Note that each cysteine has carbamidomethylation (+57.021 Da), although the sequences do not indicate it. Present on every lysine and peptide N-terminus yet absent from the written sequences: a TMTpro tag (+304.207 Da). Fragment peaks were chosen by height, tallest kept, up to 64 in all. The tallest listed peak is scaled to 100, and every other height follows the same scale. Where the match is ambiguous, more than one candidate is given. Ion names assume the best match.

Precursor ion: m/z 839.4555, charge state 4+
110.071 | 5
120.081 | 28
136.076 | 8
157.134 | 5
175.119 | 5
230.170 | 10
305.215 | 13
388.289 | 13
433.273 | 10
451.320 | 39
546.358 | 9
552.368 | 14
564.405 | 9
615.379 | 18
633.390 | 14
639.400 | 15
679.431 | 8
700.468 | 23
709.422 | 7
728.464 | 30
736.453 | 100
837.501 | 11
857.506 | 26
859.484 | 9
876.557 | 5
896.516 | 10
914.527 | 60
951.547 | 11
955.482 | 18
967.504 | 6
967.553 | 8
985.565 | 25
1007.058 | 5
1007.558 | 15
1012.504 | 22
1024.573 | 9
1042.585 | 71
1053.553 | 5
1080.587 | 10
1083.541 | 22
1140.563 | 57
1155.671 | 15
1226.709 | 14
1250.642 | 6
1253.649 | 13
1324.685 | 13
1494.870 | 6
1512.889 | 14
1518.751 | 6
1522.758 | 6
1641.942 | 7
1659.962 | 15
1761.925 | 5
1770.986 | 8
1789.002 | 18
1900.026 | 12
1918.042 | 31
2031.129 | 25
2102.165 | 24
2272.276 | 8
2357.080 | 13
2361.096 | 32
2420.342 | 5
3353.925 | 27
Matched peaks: 120.081: F immonium | 305.215: tag ion | 433.273: b1 | 451.320: y1 | 546.358: b2 | 552.368: y2 | 615.379: b3-H3PO4 | 639.400: y3 | 709.422: internal EFK | 728.464: b4-H3PO4 | 736.453: y4 | 837.501: y5 | 857.506: b5-H3PO4 | 914.527: b6-H3PO4 | 951.547: y6 | 955.482: b5 | 985.565: b7-H3PO4 | 1007.058: y12-H2O 2+ | 1007.558: y12-NH3 2+ | 1012.504: b6 | 1042.585: b8-H3PO4 | 1080.587: y7 | 1083.541: b7 | 1140.563: b8 | 1155.671: b9-H3PO4 | 1226.709: b10-H3PO4 | 1253.649: b9 | 1324.685: b10 | 1494.870: y8-H2O | 1512.889: y8 | 1641.942: y9-H2O | 1659.962: y9 | 1770.986: y10-H2O | 1789.002: y10 | 1900.026: y11-H2O | 1918.042: y11 | 2031.129: y12 | 2102.165: y13 | 2272.276: y15 | 2420.342: b17-H3PO4
Peptide: QLS(+79.97)LEGAGLAIEEFKENTPSTK
Probability: 95%
Other possibilities: none in contention
Elemental formula: C127[13C]21H244N29[15N]6O49P; Precursor error: -0.4 ppm; Matched intensity: 78%; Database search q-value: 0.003; From protein: Synergin gamma (Synrg, Q9JKC9); Taxon: Rattus norvegicus; Neutral mass: 3353.793 Da; Residues whose order the peaks leave open: S3-E5

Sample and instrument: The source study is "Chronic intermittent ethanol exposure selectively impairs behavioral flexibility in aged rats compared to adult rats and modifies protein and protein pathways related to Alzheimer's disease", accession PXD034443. The sample was obtained from Rattus norvegicus. Sample details: material: hippocampus; time: young adult (8 weeks old at start); tmt mix: ethanol gavage and water gavage rats; fraction: 22. Peptides were produced with trypsin as the protease. Recorded on Q Exactive HF.